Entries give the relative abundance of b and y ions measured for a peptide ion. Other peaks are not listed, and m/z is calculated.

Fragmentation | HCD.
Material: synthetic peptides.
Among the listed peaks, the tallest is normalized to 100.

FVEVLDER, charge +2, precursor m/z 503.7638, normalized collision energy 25
175.119 2 y1
247.144 39 b2
266.640 2 y4(2+)
304.162 18 y2
316.174 1 y5(2+)
376.187 16 b3
380.695 1 y6(2+)
419.188 10 y3
430.230 2 y7(2+)
475.255 4 b4
532.273 21 y4
588.339 1 b5
631.341 25 y5
703.366 1 b6
760.384 100 y6
859.452 7 y7

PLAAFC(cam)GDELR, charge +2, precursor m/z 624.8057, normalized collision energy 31
175.119 11 y1
211.144 80 b2
282.181 60 b3
288.203 15 y2
353.218 29 b4
375.166 1 y6(2+)
417.246 10 y3
448.700 7 y7(2+)
484.219 2 y8(2+)
500.287 7 b5
519.737 3 y9(2+)
532.273 4 y4
576.279 6 y10(2+)
589.294 24 y5
660.317 4 b6
749.325 38 y6
896.393 50 y7
967.430 49 y8
1038.467 100 y9
1151.551 20 y10

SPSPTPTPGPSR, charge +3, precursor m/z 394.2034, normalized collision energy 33
175.119 10 y1
185.092 41 b2
257.143 46 y5(2+)
262.151 6 y2
272.124 9 b3
359.204 37 y3
416.225 72 y4
470.225 36 b5
513.278 100 y5

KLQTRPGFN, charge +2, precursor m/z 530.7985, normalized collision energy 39
133.061 18 y1
242.186 10 b2
280.129 4 y2
337.151 1 y3
370.245 4 b3
434.203 28 y4
464.772 2 b8(2+)
471.293 1 b4
590.305 8 y5
627.394 7 b5
691.352 37 y6
781.468 2 b7
819.411 100 y7
928.536 2 b8
932.495 79 y8

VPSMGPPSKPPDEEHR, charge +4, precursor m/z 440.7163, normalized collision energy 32
156.593 3 y2(2+)
175.119 14 y1
197.128 6 b2
221.114 1 y3(2+)
284.160 1 b3
285.635 1 y4(2+)
293.803 4 y7(3+)
312.178 22 y2
336.502 1 y8(3+)
343.149 1 y5(2+)
391.675 15 y6(2+)
397.863 4 y10(3+)
415.201 1 b4
430.214 19 y11(3+)
440.201 100 y7(2+)
472.222 15 b5
492.902 1 y13(3+)
504.249 11 y8(2+)
547.765 8 y9(2+)
554.263 3 y15(3+)
569.275 1 b6
570.263 16 y4
596.291 50 y10(2+)
644.818 24 y11(2+)
673.328 19 y12(2+)
685.290 9 y5
738.849 8 y13(2+)
753.360 1 b8
782.343 38 y6
879.396 81 y7
1007.490 3 y8
1094.522 4 y9
1191.575 7 y10

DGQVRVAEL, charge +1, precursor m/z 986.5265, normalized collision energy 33
173.056 1 b2
301.114 17 b3
400.183 7 b4
556.284 12 b5
587.351 2 y5
655.352 3 b6
686.420 2 y6
726.389 2 b7
855.432 14 b8
871.500 100 y8

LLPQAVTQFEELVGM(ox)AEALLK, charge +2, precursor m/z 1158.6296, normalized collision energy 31
147.113 14 y1
227.175 15 b2
260.197 28 y2
324.228 5 b3
373.281 18 y3
444.318 37 y4
452.287 7 b4
523.324 20 b5
573.361 14 y5
622.392 29 b6
644.398 27 y6
791.433 8 y7
848.455 100 y8
947.523 36 y9
1045.546 52 y19(2+)
1060.607 31 y10
1189.650 24 y11
1256.652 6 b11
1318.692 32 y12
1465.761 38 y13
1593.819 6 y14
1694.867 51 y15
1793.935 15 y16
1864.973 7 y17